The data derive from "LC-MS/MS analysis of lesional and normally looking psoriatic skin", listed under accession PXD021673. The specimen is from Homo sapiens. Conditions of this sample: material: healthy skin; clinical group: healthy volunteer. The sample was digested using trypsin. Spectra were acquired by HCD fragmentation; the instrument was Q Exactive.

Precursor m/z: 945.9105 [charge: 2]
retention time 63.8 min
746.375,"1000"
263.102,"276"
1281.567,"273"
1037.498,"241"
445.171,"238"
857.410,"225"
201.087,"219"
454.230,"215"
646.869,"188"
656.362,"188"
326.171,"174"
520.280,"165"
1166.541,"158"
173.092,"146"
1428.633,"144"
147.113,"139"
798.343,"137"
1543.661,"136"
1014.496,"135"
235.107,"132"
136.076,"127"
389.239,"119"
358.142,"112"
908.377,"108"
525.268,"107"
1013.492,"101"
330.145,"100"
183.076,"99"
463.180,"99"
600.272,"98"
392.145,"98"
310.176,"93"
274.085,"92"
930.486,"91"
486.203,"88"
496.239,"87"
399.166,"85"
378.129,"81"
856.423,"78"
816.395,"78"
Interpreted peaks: 746.375 y6 | 263.102 internal-FD | 1281.567 y10 | 1037.498 y8 | 445.171 b4-18 | 857.410 y7-17 | 201.087 b2 | 520.280 y4 | 1166.541 y9 | 173.092 a2 | 1428.633 y11 | 147.113 y1 | 1543.661 y12 | 235.107 internal-FD-28 | 136.076 imm Y | 389.239 y3 | 358.142 internal-PEM | 330.145 b3-18 | 183.076 b2-18 | 463.180 b4 | 600.272 internal-PEMLE | 392.145 internal-FDE | 486.203 internal-QPEM | 378.129 internal-DFD | 856.423 y7-18
Best match: EAFDFDEYQPEMLEK
Posterior probability: 99%
Elemental formula: C85H119N17O30S; Monoisotopic mass: 1889.8029 Da; Precursor mass error: +1.9 ppm; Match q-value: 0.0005; Protein: Collagen alpha-3(VI) chain (COL6A3, P12111); Peptide ends: one end was not made by the enzyme